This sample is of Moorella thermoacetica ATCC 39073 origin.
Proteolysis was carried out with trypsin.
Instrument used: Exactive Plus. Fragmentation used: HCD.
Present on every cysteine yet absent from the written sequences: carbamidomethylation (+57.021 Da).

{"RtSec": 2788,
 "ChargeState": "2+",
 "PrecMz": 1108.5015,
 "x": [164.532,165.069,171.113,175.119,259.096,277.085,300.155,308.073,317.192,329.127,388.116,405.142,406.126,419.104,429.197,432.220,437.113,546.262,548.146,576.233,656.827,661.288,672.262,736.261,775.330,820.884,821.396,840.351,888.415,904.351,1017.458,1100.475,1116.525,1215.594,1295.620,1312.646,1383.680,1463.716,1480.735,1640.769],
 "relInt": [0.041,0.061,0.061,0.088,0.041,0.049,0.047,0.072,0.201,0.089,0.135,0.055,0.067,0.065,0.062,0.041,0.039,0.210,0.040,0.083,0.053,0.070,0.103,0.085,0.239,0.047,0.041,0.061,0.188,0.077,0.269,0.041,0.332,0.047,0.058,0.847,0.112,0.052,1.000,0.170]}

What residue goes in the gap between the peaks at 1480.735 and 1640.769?
The residue mass of cysteine (C) with carbamidomethylation is 160.031, which matches the gap of 160.034.

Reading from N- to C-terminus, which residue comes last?
Arginine [R].

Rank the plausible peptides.
GLEEM[+15.9949]CPAPVVEINDNDAAR
How sure: 99%

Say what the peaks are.
171.113: b(2); 175.119: y(1); 277.085: internal EM[+15.9949]; 300.155: b(3); 308.073: internal M[+15.9949]C; 317.192: y(3); 329.127: internal CPA; 388.116: internal EEM[+15.9949]-H2O; 406.126: internal EEM[+15.9949]; 419.104: internal EM[+15.9949]C-H2O; 429.197: b(4); 432.220: y(4); 437.113: internal EM[+15.9949]C; 546.262: y(5); 576.233: b(5); 656.827: y(12)++; 661.288: y(6); 672.262: b(6)-CH4SO; 736.261: b(6); 775.330: y(7); 820.884: y(15)++; 840.351: b(8)-CH4SO; 888.415: y(8); 904.351: b(8); 1017.458: y(9); 1100.475: b(10); 1116.525: y(10); 1215.594: y(11); 1295.620: y(12)-NH3; 1312.646: y(12); 1383.680: y(13); 1463.716: y(14)-NH3; 1480.735: y(14); 1640.769: y(15)

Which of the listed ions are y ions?
y1, y3, y4, y5, y6, y7, y8, y9, y10, y11, y12, y13, y14 and y15.

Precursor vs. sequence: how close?
The error is 0.0 ppm, given a calculated m/z of 1108.5015.